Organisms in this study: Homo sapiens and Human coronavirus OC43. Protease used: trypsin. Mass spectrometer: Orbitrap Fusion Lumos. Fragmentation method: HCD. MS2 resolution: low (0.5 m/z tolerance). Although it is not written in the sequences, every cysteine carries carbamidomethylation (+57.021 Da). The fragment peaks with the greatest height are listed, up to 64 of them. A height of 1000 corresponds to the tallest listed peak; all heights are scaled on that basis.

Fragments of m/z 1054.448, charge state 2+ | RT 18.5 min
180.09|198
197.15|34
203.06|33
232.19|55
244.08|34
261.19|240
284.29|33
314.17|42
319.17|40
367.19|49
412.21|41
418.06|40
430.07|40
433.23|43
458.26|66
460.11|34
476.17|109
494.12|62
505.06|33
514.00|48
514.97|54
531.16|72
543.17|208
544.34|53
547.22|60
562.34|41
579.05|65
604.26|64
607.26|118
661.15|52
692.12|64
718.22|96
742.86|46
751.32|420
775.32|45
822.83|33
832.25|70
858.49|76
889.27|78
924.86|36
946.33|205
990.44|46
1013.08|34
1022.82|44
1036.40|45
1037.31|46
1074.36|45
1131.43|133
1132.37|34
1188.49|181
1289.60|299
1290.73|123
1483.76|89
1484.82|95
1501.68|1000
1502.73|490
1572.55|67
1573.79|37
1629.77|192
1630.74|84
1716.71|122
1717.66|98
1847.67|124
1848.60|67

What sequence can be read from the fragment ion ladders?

With m/z 1054.448 and charge 2+, the precursor has a neutral mass of 2106.881 Da.

Reading the y ions from the C-terminus, with water plus a proton (19.018) as the start:
y2 232.19: +213.17 = a gap that may be G + R, or N + V (this step gives no order)
y3 319.17: +86.98 = S
y? 433.23: +114.06 = a gap consistent with N, or G + G
y? 547.22: +113.99 = a gap consistent with N, or G + G
y? 604.26: +57.04 = G
y? 661.15: +56.89 = G
y? 718.22: +57.07 = G
y? 775.32: +57.10 = G
y? 832.25: +56.93 = G
y? 889.27: +57.02 = G
y? 946.33: +57.06 = G
y? 1074.36: +128.03 = K/Q
y? 1131.43: +57.07 = G
y? 1188.49: +57.06 = G
y? 1289.60: +101.11 = T
y? 1501.68: +212.08 = a gap that may be D + P, or L/I + V (this step gives no order)
y? 1572.55: +70.87 = A
y? 1629.77: +57.22 = G
y? 1716.71: +86.94 = S
y? 1847.67: +130.96 = M
Difference between MH+ and the last y ion: 260.22 = a gap that may be E + M, or F + L/I, or L/I + M(+15.99), or P + Y (this step gives no order)

The b ions, taken from the N-terminus, build up from a proton (1.007):
b2 261.19: +260.18 = a gap that may be E + M, or F + L/I, or L/I + M(+15.99), or P + Y (this step gives no order)
b? 607.26: +346.07 = a gap that may be C(+57.02) + W (this step gives no order)

The steps fix [260.18 Da]MSGA[212.08 Da]TGG(K/Q)GGGGGGG[113.99 Da][114.06 Da]S[213.17 Da], where a mass stands for residues that they leave open.

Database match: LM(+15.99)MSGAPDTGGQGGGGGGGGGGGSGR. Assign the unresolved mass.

260.18: LM(+15.99), 260.119 by calculation
212.08: PD, 212.080 by calculation
113.99: GG, 114.043 by calculation
114.06: GG, 114.043 by calculation
213.17: GR, 213.123 by calculation
Peptide mass: 2106.881 Da (calculated).

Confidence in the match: 0.99
Explained peaks:
232.19  y2+
244.08  b2-NH3+
261.19  b2+
319.17  y3+
433.23  y5+
547.22  y7+
604.26  y8+
607.26  b6+
661.15  y9+
718.22  y10+
751.32  y20++
775.32  y11+
832.25  y12+
889.27  y13+
946.33  y14+
1074.36  y15+
1131.43  y16+
1132.37  y16+ isotope
1188.49  y17+
1289.60  y18+
1290.73  y18+ isotope
1483.76  y20-H2O+
1501.68  y20+
1502.73  y20+ isotope
1572.55  y21+
1629.77  y22+
1630.74  y22+ isotope
1716.71  y23+
1717.66  y23+ isotope
1847.67  y24+
1848.60  y24+ isotope